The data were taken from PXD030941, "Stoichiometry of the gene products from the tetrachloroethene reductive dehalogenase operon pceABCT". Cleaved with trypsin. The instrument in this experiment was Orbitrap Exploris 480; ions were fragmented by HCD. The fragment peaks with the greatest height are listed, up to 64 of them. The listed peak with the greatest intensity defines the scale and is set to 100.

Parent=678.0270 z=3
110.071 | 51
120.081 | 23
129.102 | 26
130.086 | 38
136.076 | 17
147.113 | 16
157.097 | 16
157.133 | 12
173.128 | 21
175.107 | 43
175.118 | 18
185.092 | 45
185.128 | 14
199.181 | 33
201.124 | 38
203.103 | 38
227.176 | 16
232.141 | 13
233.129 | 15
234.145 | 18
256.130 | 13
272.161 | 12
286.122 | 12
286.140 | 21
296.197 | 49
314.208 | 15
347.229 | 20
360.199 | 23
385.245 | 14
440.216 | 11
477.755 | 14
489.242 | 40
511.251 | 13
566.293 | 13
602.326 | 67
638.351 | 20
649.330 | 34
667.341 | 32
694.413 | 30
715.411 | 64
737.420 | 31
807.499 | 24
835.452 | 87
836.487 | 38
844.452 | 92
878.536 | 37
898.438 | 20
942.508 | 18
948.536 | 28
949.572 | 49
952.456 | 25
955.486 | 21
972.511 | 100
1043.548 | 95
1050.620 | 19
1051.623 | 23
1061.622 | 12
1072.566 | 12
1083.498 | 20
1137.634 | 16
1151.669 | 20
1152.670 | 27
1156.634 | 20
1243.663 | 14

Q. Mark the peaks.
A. 147.113 y1 +K, 638.351 y5, 737.420 y6 +V, 836.487 y7 +V, 949.572 y8 +I, 1137.634 y10 +GM, 566.293 b5, 667.341 b6 +T, 952.456 b9 +PMG, 1083.498 b10 +M, 129.102 y1-H2O, 130.086 y1-NH3, 649.330 b6-H2O, 286.122 internal PMG, 110.071 H immonium, 120.081 F immonium

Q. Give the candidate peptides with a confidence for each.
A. {"HSVELTPMGMIVVSEFKK": 0.99}
Likely also present: LSLAQEILEQGR/2 at m/z 678.88, with 175.118 y1, 201.124 b2, 232.141 y2, 314.208 b3, 360.199 y3, 385.245 b4, 489.242 y4, 602.326 y5, 715.411 y6, 844.452 y7, 972.511 y8, 1043.548 y9, 1156.634 y10, 1243.663 y11